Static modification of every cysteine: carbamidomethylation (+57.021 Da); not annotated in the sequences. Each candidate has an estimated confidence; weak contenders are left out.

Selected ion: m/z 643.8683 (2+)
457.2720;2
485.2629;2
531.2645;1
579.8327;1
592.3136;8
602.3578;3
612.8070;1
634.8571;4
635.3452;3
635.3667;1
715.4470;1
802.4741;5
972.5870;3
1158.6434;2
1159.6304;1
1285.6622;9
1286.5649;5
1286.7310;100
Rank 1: KGEAVSIGKLER
Estimated confidence: 90%
Modified residues: none
Elemental formula: C55H99N17O18
Precursor mass error: -10.4 ppm
Interpreted peaks:
457.2720;2 a5
485.2629;2 b5
531.2645;1 ?
579.8327;1 y11++
592.3136;8 ?
602.3578;3 y5
612.8070;1 ?
634.8571;4 prec-H2O++
635.3452;3 ?
635.3667;1 prec-NH3++
715.4470;1 y6
802.4741;5 y7
972.5870;3 y9
1158.6434;2 y11
1159.6304;1 ?
1285.6622;9 ?
1286.5649;5 ?
1286.7310;100 prec

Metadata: Digestion of the proteins employed trypsin.